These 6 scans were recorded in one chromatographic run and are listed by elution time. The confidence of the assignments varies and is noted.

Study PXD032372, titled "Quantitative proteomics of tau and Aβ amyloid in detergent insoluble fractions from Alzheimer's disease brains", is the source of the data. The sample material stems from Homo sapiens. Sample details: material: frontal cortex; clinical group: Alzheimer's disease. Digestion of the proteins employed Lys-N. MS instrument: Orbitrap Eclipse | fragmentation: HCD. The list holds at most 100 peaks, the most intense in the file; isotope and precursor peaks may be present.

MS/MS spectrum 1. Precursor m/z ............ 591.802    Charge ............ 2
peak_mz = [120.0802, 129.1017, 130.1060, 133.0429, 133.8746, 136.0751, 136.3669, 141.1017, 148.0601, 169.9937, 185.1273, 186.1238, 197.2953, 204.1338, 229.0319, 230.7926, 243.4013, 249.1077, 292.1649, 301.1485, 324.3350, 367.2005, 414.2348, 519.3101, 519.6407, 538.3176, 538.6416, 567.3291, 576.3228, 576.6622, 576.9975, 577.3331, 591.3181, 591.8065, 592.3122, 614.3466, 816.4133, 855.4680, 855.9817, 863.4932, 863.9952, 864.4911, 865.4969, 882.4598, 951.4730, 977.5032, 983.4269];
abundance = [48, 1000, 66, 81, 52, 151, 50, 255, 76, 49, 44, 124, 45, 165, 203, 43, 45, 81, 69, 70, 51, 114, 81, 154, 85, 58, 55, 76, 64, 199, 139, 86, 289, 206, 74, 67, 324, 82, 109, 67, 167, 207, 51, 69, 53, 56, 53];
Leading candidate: KD[+57.0215]ISLSDYKG
Confidence: low
Lower-ranked matches: [+57.0215]-KDISLSDYKG - very low; K[+57.0215]DISLSDYKG - very low
The peaks do not settle the modification site.
Matched peaks (top candidate):
204.1338 → y2
367.2005 → y3
882.4598 → y8
301.1485 → b2
414.2348 → b3
614.3466 → b5
816.4133 → b7
186.1238 → y2-H2O
591.8065 → parent(2+)
136.0751 → immonium Y
592.3122 → parent(2+) iso1

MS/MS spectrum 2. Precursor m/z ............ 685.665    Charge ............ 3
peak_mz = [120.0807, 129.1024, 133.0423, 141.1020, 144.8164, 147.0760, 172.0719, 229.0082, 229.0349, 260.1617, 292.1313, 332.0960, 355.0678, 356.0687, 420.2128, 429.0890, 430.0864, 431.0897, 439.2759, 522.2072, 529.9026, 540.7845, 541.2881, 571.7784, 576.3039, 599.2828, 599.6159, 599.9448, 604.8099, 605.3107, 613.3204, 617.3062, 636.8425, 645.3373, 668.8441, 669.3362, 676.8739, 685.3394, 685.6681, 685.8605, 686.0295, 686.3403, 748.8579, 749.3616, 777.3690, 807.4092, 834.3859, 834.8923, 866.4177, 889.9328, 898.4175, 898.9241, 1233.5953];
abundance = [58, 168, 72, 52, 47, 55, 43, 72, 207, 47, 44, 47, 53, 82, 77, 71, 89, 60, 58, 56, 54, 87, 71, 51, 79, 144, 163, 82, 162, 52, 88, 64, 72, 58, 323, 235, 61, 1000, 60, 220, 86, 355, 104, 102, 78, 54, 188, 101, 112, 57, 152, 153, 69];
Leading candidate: M[+15.9949]REIVH[+57.0215]IQAGQC[+57.0215]GNQIGA
Confidence: very low
Lower-ranked matches: M[+15.9949]REIVH[+57.0215]LQAGQC[+57.0215]GNQIGA - very low
The sequence fits with Ile and with Leu.
Matched peaks (top candidate):
147.0760 → y2
260.1617 → y3
645.3373 → b5
420.2128 → b6(2+)
540.7845 → b8(2+)
576.3039 → b9(2+)
604.8099 → b10(2+)
668.8441 → b11(2+)
748.8579 → b12(2+)
777.3690 → b13(2+)
834.3859 → b14(2+)
898.4175 → b15(2+)
685.6681 → parent(3+)
133.0423 → immonium C(cam)
541.2881 → b8(2+) iso1
605.3107 → b10(2+) iso1
749.3616 → b12(2+) iso1
834.8923 → b14(2+) iso1
898.9241 → b15(2+) iso1

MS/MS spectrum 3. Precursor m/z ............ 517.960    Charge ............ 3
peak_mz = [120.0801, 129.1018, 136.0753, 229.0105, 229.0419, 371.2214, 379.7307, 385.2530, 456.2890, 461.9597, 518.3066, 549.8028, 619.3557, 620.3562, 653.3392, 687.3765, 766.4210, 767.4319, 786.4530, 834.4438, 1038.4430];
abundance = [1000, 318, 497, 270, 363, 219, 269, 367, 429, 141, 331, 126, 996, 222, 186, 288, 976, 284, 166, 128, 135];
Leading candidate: KKAPDFVFYAPRL
Confidence: high
Molecular formula: C76H114N18O17
Matched intensity: 68%
Cleavages seen: 6 of 12
Residues the ladder does not order: A3-F6, P11-L13
Matched peaks:
385.2530 → y3
456.2890 → y4
619.3557 → y5
766.4210 → y6
129.1018 → b2(2+)
687.3765 → b6
786.4530 → b7
120.0801 → immonium F
136.0753 → immonium Y
620.3562 → y5 iso1

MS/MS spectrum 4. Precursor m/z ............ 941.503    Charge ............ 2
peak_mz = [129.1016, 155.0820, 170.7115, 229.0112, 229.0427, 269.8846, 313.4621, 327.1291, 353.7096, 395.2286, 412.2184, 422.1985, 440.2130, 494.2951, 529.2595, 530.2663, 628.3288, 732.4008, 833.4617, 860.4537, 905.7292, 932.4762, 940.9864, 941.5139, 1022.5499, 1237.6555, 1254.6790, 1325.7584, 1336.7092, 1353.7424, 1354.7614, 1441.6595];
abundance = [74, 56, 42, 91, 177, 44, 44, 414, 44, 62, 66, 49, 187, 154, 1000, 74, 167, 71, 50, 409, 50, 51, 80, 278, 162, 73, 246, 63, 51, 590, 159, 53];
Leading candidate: no peptide assigned

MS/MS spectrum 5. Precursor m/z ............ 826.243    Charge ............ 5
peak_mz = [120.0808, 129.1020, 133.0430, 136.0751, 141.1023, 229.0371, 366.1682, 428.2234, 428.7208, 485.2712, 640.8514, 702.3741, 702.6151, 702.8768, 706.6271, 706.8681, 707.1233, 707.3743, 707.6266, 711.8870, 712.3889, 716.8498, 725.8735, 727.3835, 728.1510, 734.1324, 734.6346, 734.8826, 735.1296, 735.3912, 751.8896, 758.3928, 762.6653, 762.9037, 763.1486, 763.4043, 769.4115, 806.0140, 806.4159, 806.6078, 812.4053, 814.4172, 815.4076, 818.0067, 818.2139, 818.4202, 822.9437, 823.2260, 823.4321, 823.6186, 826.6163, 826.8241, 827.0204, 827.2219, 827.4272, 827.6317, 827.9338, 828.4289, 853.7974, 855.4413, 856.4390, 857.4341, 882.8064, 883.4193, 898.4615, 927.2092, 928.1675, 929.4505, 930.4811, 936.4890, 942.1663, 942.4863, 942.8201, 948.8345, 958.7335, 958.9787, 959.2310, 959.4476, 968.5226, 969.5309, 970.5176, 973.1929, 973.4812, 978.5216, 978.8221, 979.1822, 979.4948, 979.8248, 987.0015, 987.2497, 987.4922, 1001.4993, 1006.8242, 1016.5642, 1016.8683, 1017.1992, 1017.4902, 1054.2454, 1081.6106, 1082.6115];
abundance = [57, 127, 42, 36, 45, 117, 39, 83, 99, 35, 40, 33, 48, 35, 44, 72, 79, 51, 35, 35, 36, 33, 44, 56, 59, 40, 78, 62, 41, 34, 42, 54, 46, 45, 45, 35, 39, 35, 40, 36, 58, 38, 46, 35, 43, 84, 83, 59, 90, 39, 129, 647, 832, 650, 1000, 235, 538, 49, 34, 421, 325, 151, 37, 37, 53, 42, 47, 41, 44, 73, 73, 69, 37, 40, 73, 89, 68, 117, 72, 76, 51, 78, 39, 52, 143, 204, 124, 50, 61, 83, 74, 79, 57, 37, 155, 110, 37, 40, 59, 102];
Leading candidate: KAGQ[+0.9840]VIRIIC[+57.0215]ILSHPIKNTNDANSC[+57.0215]QIIIPQNQVNR
Confidence: low
Matched peaks:
758.3928 → y6
855.4413 → y7
428.2234 → y7(2+)
968.5226 → y8
1081.6106 → y9
485.2712 → b5
978.5216 → b26(3+)
120.0808 → b3-H2O(2+)
133.0430 → immonium C(cam)
856.4390 → y7 iso1
969.5309 → y8 iso1

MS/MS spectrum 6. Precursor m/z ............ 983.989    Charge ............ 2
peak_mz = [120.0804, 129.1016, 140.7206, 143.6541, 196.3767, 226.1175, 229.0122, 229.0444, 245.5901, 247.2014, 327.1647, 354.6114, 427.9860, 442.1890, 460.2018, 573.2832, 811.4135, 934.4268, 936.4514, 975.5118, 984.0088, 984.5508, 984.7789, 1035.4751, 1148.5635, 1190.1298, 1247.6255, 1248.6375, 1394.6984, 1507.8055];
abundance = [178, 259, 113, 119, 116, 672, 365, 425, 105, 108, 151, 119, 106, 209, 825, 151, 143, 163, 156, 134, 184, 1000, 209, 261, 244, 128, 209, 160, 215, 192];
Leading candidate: KAQGFTED[+57.0215]TIVFLPQTD
Confidence: very low
Lower-ranked matches: KAQGFTE[+57.0215]DTIVFLPQTD - very low; [+57.0215]-KAQGFTEDTIVFLPQTD - very low
The peaks do not settle the modification site.
Matched peaks (top candidate):
460.2018 → y4
573.2832 → y5
934.4268 → b8
1035.4751 → b9
1148.5635 → b10
1247.6255 → b11
1394.6984 → b12
1507.8055 → b13
442.1890 → y4-H2O
226.1175 → int(PQ)
327.1647 → int(PQT)
120.0804 → immonium F
1248.6375 → b11 iso1